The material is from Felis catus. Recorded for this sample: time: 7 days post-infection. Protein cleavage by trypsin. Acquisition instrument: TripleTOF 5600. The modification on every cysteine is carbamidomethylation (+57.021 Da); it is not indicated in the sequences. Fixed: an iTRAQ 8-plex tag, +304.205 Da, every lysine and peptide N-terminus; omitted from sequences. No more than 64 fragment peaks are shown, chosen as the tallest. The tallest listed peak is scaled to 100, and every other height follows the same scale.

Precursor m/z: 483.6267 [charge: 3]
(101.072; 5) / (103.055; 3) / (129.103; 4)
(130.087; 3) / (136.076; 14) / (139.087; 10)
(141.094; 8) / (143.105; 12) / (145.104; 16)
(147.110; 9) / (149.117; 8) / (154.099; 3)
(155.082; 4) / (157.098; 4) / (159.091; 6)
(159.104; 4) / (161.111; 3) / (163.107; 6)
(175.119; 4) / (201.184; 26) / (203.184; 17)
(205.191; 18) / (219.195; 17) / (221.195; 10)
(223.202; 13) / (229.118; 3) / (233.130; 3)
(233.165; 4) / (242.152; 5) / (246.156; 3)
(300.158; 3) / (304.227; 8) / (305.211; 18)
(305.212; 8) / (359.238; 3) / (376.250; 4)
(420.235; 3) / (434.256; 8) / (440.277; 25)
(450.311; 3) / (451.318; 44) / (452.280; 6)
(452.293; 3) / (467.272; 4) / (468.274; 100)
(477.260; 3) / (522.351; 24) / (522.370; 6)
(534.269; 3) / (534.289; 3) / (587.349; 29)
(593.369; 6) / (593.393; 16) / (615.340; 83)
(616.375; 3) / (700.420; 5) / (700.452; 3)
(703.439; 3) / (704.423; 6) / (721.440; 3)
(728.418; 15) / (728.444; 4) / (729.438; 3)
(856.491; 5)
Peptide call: YFLQAAK [confident, 99%]
Modified residues: only the fixed ones | Molecular formula: C55[13C]14H109N15[15N]2O16 | Theoretical neutral mass: 1447.8649 Da | Bond coverage: 6 of 6 | Protein: X-prolyl aminopeptidase 1 (XPNPEP1, A0ABI7W044) | Position in protein: 126-132
Annotation:
  468.274 b1
  615.340 b2
  451.318 y1
  587.349 a2
  440.277 a1
  522.351 y2
  305.211 whole tag
  593.393 y3
  728.418 b3
  136.076 imm Y
  704.423 y4-NH3
  700.420 a3
  856.491 b4
  721.440 y4
  703.439 y4-H2O